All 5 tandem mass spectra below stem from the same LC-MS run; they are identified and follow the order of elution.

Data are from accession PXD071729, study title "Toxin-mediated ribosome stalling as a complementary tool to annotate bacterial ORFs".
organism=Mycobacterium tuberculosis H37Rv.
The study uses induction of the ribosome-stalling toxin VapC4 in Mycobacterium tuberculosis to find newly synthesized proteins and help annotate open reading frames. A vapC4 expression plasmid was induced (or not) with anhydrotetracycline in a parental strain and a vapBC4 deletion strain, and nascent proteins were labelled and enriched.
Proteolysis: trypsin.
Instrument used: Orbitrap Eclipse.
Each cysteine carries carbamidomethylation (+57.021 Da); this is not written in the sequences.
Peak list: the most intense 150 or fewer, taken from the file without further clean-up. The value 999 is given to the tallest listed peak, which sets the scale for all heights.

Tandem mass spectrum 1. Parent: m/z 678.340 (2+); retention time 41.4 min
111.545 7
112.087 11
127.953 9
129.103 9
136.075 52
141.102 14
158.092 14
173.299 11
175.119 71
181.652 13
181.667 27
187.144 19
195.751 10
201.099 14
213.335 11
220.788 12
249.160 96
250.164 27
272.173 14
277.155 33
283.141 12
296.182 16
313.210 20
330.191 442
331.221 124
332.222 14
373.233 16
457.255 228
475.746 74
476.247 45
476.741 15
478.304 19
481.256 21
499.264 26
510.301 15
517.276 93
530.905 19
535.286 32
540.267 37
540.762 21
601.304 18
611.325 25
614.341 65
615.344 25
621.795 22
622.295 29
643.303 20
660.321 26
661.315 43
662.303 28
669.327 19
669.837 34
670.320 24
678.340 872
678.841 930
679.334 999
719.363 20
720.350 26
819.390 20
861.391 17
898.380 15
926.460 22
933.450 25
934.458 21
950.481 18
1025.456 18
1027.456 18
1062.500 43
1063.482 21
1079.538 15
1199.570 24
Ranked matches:
  LYEGGVYAGDRR: 90%
Interpreted peaks: Imm-R-NH3 112.09, Imm-Y 136.08, y1-NH3 158.09, y1 175.12, a2 249.16, a2+i 250.16, b2 277.16, y2-H2O 313.21, y2 331.22, y2+i 332.22, y9²⁺ 475.75, y9²⁺+i 476.25, y10²⁺ 540.27, b6-H2O 601.30, y11²⁺ 621.80, y11²⁺+i 622.30, parent-H2O²⁺ 669.33, parent-NH3²⁺ 669.84, parent²⁺ 678.34, parent²⁺+i 678.84, y6-H2O 719.36, y6-NH3 720.35, y9-NH3 933.45, y9-NH3+i 934.46, y9 950.48, b10 1025.46, y10-NH3 1062.50, y10 1079.54

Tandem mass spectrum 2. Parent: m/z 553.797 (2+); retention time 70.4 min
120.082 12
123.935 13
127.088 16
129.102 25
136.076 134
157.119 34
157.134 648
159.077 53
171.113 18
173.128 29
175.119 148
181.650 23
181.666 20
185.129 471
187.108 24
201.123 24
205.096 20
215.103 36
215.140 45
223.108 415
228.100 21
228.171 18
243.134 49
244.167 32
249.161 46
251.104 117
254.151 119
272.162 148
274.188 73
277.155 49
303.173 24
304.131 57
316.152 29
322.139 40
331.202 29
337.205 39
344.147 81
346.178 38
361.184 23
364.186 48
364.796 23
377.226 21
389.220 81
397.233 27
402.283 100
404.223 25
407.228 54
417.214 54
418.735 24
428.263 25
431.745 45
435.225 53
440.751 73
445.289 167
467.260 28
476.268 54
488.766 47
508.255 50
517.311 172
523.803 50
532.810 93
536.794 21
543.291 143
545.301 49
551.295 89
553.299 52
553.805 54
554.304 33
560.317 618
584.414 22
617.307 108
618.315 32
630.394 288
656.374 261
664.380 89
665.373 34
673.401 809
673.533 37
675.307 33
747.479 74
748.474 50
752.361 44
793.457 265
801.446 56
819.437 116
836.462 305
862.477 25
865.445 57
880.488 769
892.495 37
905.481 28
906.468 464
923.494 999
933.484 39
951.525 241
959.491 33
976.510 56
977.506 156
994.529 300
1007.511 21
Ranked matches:
  VDEVLFATGR: 90%
Interpreted peaks: Imm-F 120.08, y1 175.12, a2 187.11, b2 215.10, a3 316.15, b3 344.15, y4 404.22, y5 551.30, y6 664.38, y8 892.50, y9 1007.51

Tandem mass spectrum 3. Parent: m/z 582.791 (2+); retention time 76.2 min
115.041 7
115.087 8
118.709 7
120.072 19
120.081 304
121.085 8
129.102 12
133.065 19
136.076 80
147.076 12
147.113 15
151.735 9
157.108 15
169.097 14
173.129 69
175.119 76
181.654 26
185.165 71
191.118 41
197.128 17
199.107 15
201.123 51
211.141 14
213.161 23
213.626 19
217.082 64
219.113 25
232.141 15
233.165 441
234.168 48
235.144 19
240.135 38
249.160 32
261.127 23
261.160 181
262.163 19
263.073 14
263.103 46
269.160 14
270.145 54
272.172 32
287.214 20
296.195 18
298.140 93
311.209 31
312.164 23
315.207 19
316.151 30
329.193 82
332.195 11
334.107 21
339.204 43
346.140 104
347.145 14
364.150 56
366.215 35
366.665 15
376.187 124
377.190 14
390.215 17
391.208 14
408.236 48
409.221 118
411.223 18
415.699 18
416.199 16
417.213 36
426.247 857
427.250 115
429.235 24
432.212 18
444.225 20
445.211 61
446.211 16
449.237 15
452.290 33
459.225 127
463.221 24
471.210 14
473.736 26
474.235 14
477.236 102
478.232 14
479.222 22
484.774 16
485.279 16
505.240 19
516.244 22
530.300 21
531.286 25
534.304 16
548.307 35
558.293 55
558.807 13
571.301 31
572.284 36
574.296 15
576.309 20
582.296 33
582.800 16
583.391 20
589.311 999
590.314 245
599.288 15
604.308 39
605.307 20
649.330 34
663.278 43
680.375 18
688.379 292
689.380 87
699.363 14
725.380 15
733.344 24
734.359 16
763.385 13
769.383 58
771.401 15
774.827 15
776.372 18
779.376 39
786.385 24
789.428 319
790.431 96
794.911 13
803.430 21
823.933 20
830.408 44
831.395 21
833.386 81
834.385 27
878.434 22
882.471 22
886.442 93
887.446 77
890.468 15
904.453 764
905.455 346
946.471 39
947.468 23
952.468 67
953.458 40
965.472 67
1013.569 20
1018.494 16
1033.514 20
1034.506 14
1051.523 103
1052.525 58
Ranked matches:
  FALGIM[+15.9949]DEPR: 90%
Interpreted peaks: Imm-F 120.08, Imm-F+i 121.09, y1-H2O 157.11, y1 175.12, a2 191.12, b2 219.11, y2 272.17, b3 332.20, y8²⁺ 473.74, y8²⁺+i 474.24, y4 516.24, b6 649.33, y5 663.28, y7-CH4SO 769.38, y6 776.37, y7 833.39, y7+i 834.39, y8-CH4SO 882.47, y8 946.47, y8+i 947.47
Further peaks fit a co-eluting peptide: LFDTVYPPGR/2 at m/z 582.81, with y2 232.14, b2 261.16, y3 329.19, b3 376.19, y4 426.25, b4 477.24, y5 589.31, y6 688.38, y7 789.43, y8 904.45, y9 1051.52

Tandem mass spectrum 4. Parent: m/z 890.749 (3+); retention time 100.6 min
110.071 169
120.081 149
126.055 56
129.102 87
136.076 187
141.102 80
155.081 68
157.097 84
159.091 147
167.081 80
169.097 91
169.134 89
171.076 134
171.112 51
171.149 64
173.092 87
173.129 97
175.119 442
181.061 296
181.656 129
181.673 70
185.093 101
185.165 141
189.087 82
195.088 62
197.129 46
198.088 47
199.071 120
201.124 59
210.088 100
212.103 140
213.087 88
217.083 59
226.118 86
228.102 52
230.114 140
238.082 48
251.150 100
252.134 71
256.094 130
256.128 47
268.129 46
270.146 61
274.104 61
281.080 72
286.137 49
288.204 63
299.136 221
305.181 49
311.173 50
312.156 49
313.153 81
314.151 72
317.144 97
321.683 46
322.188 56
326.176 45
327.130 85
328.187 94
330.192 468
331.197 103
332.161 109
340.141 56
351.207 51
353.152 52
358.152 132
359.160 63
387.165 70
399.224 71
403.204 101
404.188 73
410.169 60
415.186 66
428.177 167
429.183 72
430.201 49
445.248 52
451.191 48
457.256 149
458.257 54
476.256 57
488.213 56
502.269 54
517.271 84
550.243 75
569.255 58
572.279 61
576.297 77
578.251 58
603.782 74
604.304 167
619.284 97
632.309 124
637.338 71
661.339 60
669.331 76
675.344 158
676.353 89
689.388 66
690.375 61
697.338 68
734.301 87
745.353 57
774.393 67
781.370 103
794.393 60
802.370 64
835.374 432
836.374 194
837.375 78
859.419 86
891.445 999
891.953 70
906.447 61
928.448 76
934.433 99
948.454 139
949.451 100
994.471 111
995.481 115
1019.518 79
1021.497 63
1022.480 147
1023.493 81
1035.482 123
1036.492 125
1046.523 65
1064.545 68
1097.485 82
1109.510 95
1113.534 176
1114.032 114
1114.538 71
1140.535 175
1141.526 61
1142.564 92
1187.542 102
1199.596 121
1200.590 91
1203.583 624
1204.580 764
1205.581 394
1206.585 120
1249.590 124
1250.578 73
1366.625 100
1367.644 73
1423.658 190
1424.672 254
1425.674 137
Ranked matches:
  ESGATPSFLGYHGYPASICASINDR: 99%
Interpreted peaks: Imm-H 110.07, Imm-F 120.08, Imm-Y 136.08, y1 175.12, a2 189.09, b2-H2O 199.07, int. GAT-H2O 212.10, b2 217.08, int. GAT 230.11, int. ATP-H2O 252.13, b3-H2O 256.09, int. PAS 256.13, int. TPS-H2O 268.13, int. ATP 270.15, b3 274.10, int. TPS 286.14, int. PSF-H2O 314.15, int. SGAT 317.14, b4-H2O 327.13, int. PSF 332.16, int. GYH 358.15, y3-NH3 387.17, y3 404.19, b5-H2O 428.18, b5-H2O+i 429.18, y4 517.27, y5 604.30, y6 675.34, y6+i 676.35, y7 835.37, y7+i 836.37, y7+2i 837.38, y8 948.45, y8+i 949.45, y9 1035.48, y9+i 1036.49, y11 1203.58, y11+i 1204.58, y11+2i 1205.58, y11+3i 1206.59, y12 1366.63, y13 1423.66, y13+i 1424.67, y13+2i 1425.67

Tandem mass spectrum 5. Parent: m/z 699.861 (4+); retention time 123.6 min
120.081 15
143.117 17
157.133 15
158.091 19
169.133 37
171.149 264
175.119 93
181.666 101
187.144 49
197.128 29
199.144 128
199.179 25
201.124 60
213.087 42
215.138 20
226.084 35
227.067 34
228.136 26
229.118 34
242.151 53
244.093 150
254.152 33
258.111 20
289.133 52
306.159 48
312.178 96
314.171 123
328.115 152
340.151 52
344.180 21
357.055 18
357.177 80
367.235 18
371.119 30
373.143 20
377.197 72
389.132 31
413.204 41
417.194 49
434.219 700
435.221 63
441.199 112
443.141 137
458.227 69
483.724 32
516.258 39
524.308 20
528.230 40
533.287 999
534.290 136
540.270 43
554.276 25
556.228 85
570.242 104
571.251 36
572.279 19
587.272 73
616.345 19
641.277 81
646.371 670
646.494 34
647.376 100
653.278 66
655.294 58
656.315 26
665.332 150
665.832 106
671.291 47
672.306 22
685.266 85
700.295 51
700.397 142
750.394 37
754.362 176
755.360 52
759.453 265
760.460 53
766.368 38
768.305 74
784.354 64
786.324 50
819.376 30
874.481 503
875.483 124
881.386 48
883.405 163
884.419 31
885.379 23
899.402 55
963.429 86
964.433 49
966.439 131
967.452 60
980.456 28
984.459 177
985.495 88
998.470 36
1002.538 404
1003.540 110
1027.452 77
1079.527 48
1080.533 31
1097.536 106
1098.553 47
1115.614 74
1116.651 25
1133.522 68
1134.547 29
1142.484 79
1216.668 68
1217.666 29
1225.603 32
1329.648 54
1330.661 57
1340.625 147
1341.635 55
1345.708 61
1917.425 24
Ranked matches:
  DGDTLGGVVEAVALGLPVGLGSFTSGDHR: 90%
Interpreted peaks: Imm-F 120.08, y1-NH3 158.09, y1 175.12, y2 312.18, b4-H2O 371.12, b4 389.13, y13²⁺ 665.33, y13²⁺+i 665.83, y6 672.31, y7 819.38, y9 963.43, y9+i 964.43, y13 1329.65, y13+i 1330.66
Further peaks fit a co-eluting peptide: VVDPDDIETLQDLIVGAMR/3 at m/z 700.36, with b2 199.14, y2 306.16, b3 314.17, y3 377.20, y4 434.22, y5 533.29, b6 641.28, y6 646.37, b7 754.36, y7 759.45, y8 874.48, b8 883.41, b9 984.46, y9 1002.54, b10 1097.54, y11 1216.67, b11 1225.60, b12 1340.63, y12 1345.71